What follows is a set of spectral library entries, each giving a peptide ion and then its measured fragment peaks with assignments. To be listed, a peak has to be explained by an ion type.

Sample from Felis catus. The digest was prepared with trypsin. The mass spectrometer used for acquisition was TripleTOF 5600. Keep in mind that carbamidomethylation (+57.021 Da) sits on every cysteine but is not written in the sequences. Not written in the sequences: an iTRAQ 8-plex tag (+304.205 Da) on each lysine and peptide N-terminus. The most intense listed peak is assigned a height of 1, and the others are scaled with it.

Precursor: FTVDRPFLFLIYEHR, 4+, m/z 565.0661
110.072/0.36 (immonium H)
136.076/0.36 (immonium Y)
158.095/0.22 (y1-NH3)
175.119/0.60 (y1)
295.148/0.27 (y2-NH3)
305.210/0.29 (cleaved tag)
312.177/0.80 (y2)
424.279/0.13 (a1)
441.223/0.47 (y3)
452.276/0.40 (b1)
462.263/0.13 (b5(2+))
587.250/0.13 (y4-NH3)
604.275/1.00 (y4)
652.398/0.13 (b3)
700.337/0.11 (y5-NH3)
717.359/0.54 (y5)
737.389/0.10 (y11-NH3(2+))
770.932/0.14 (b10(2+))
830.462/0.10 (y6)
906.492/0.23 (b5-NH3)
977.528/0.13 (y7)
1150.608/0.10 (b7-NH3)
1252.732/0.17 (a8)
1280.731/0.53 (b8)
1399.801/0.26 (a9)
1427.814/0.70 (b9)
ID confidence: almost certain, 99%

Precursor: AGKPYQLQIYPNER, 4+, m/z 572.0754
136.075/0.54 (immonium Y)
158.090/0.10 (y1-NH3)
175.119/0.36 (y1)
305.210/0.75 (cleaved tag)
341.148/0.12 (int. PNE)
376.243/0.42 (b1)
401.175/0.18 (y3-NH3)
433.271/0.33 (b2)
498.237/0.21 (y4-NH3)
515.258/0.91 (y4)
660.316/0.13 (y5-H2O)
661.290/0.12 (y5-NH3)
678.331/0.36 (y5)
791.394/0.39 (y6)
837.573/0.32 (a3)
865.561/1.00 (b3)
902.430/0.20 (y7-NH3)
919.466/0.32 (y7)
1032.535/0.10 (y8)
1125.698/0.11 (b5)
1253.734/0.22 (b6)
ID confidence: almost certain, 99%

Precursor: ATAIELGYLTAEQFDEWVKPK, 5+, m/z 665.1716
136.077/0.51 (immonium Y)
159.093/0.23 (immonium W)
173.093/0.10 (int. TA)
243.133/0.06 (int. IE)
245.077/0.05 (int. DE)
258.109/0.05 (int. EQ)
274.687/0.05 (y2(2+))
277.154/0.03 (int. YL)
305.211/0.18 (cleaved tag)
376.246/0.34 (b1)
430.189/0.04 (int. TAEQ)
449.297/0.04 (a2)
451.315/0.30 (y1)
459.282/0.27 (b2-H2O)
477.295/0.31 (b2)
490.835/0.08 (y3(2+))
520.329/0.11 (a3)
530.320/0.03 (b3-H2O)
530.355/0.12 (y2-H2O)
548.335/0.68 (b3)
548.363/1.00 (y2)
633.412/0.08 (y5(2+))
661.412/0.55 (b4)
718.445/0.03 (int. WVK)
755.441/0.03 (y7(2+))
762.458/0.08 (a5)
790.456/0.03 (b5)
903.543/0.11 (b6)
960.557/0.38 (b7)
1079.727/0.05 (y4)
1123.607/0.08 (b8)
1394.866/0.03 (y6)
ID confidence: almost certain, 99%

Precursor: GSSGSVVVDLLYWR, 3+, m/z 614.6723
136.078/0.24 (immonium Y)
175.119/0.35 (y1)
328.185/0.15 (int. VDL)
344.172/0.28 (y2-NH3)
362.232/0.17 (b1)
427.256/0.12 (int. VVDL)
441.274/0.09 (int. VDLL)
449.264/0.25 (b2)
507.238/0.29 (y3-NH3)
518.281/0.14 (b3-H2O)
524.259/0.37 (y3)
575.310/0.15 (b4-H2O)
593.321/0.59 (b4)
637.342/0.36 (y4)
652.359/0.32 (a5)
662.343/0.54 (b5-H2O)
680.356/1.00 (b5)
733.397/0.13 (y5-NH3)
750.435/0.72 (y5)
761.415/0.19 (b6-H2O)
779.424/0.66 (b6)
865.447/0.77 (y6)
878.497/0.30 (b7)
964.537/0.44 (y7)
1063.603/0.43 (y8)
ID confidence: almost certain, 99%